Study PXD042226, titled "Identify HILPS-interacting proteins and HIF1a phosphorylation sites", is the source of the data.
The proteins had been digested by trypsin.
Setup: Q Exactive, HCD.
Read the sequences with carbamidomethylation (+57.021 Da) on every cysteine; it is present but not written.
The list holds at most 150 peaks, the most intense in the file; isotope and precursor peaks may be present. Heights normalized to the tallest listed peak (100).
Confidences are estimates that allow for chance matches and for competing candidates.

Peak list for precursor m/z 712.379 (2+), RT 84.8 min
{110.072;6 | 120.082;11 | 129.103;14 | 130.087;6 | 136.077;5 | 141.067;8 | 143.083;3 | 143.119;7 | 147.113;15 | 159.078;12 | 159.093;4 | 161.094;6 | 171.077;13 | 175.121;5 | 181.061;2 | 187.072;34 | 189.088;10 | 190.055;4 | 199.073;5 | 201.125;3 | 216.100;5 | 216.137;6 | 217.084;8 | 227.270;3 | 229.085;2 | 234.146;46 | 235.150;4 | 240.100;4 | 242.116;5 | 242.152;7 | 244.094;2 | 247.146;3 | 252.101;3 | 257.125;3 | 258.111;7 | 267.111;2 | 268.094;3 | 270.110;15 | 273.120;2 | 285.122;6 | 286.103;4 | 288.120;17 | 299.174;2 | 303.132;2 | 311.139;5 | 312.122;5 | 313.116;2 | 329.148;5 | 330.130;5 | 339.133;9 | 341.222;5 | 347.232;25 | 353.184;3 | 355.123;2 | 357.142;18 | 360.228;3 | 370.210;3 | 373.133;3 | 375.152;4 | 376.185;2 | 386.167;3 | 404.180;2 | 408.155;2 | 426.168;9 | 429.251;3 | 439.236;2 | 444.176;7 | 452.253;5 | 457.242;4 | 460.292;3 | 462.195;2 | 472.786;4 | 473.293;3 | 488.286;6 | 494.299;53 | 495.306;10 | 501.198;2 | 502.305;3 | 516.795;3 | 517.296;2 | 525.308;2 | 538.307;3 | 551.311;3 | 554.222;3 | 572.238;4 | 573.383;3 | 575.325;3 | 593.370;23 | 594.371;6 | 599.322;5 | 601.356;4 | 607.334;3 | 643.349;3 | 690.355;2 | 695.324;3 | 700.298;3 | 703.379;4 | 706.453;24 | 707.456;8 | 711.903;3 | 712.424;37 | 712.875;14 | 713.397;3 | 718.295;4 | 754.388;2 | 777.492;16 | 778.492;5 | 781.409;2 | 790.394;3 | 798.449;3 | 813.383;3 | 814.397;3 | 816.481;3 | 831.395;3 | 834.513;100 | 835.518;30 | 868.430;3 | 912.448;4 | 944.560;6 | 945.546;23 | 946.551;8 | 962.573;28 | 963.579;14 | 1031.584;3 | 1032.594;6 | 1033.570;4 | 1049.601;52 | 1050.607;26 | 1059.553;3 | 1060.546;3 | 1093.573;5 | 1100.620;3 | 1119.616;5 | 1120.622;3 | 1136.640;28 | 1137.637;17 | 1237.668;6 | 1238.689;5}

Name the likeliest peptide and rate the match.
ADTSSQGALVFLSK
Conf.: 99%

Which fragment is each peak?
imm. F = 120.082; y1-H2O = 129.103; y1-NH3 = 130.087; y1 = 147.113; a2 = 159.078; int. TS-CO = 161.094; int. TS-H2O = 171.077; b2 = 187.072; int. TS = 189.088; int. DT-H2O = 199.073; int. LS = 201.125; int. SQ = 216.100; y2-H2O = 216.137; int. DT = 217.084; y2 = 234.146; y2 iso1 = 235.150; int. GAL = 242.152; int. VF = 247.146; int. QGA = 257.125; b3-H2O = 270.110; int. SQG = 273.120; int. SSQ-H2O = 285.122; b3 = 288.120; int. SSQ = 303.132; int. GALV = 341.222; y3 = 347.232; b4-H2O = 357.142; int. LVF = 360.228; int. QGAL = 370.210; b4 = 375.152; int. TSSQ = 404.180; b5-H2O = 444.176; y9-H2O++ = 472.786; y4 = 494.299; y4 iso1 = 495.306; y10-NH3++ = 516.795; y10-NH3++ iso1 = 517.296; y10++ = 525.308; b6-H2O = 572.238; y5 = 593.370; y5 iso1 = 594.371; b8-H2O = 700.298; precursor-H2O++ = 703.379; y6 = 706.453; y6 iso1 = 707.456; b8 = 718.295; y7 = 777.492; y7 iso1 = 778.492; b9-H2O = 813.383; b9 = 831.395; y8 = 834.513; y8 iso1 = 835.518; b10-H2O = 912.448; y9-H2O = 944.560; y9-NH3 = 945.546; y9-NH3 iso1 = 946.551; y9 = 962.573; y9 iso1 = 963.579; y10-H2O = 1031.584; y10 = 1049.601; y10 iso1 = 1050.607; y11-NH3 = 1119.616; y11-NH3 iso1 = 1120.622; y11 = 1136.640; y11 iso1 = 1137.637; y12 = 1237.668

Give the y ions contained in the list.
y1, y2, y3, y4, y5, y6, y7, y8, y9, y10, y11 and y12.

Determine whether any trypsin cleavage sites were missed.
There are none.

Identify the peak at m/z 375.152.
Identity of m/z 375.152: b4 - the first 4 residues (ADTS), charge 1+.

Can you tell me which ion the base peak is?
m/z 834.513: y8, the last 8 residues (GALVFLSK), charge 1+.